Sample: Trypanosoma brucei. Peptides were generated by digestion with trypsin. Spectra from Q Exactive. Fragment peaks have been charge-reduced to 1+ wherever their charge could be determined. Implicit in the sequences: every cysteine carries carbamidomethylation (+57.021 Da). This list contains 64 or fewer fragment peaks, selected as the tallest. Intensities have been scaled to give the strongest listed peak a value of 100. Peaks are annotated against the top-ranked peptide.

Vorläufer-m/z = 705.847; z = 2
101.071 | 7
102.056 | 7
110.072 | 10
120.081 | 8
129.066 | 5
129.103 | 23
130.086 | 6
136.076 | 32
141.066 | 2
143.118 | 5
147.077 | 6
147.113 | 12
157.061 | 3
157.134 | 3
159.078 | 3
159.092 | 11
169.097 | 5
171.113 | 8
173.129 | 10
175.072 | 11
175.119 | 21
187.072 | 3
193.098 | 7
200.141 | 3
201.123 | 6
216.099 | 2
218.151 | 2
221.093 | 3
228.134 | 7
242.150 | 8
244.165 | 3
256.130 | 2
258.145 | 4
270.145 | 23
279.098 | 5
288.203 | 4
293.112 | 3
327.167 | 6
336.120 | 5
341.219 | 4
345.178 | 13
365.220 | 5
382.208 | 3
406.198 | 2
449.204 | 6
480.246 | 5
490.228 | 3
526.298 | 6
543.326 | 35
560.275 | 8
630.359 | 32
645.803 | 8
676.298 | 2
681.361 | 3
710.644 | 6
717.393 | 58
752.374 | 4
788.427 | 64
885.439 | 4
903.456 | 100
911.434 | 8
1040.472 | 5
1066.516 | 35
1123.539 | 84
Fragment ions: 175.119 y1; 288.203 y2; 543.326 y5; 630.359 y6; 717.393 y7; 788.427 y8; 903.456 y9; 1066.516 y10; 1123.539 y11; 175.072 b2; 345.178 b4; 526.298 y5-NH3; 885.439 y9-H2O; 157.061 b2-H2O; 270.145 b3-H2O; 327.167 b4-H2O; 490.228 b5-H2O; 676.298 b7-H2O; 147.077 a2; 141.066 AS-H2O internal; 143.118 LG-CO internal; 159.078 AS internal; 169.097 PA internal; 171.113 LG internal; 173.129 SL-CO internal; 187.072 DA internal; 193.098 GY-CO internal; 201.123 SL internal; 221.093 GY internal; 256.130 SPA internal; 258.145 SLG internal; 279.098 YD internal; 336.120 GYD internal; 449.204 LGYD internal; 136.076 imm. Y
Best hit: SSLGYDASSPASLR (99%)
Elemental formula: C59H95N17O23 | Monoisotopic mass: 1409.6787 Da | Intensity explained: 77% | Bonds covered: 10 of 13 | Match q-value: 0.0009 | From protein: Kinesin-like protein (Tb10.61.1750, Q388B7) | Position in protein: 154-167 | Protein's organism: Trypanosoma brucei | Cleavage: one end was not made by the enzyme | Residues the ladder does not order: P10-S12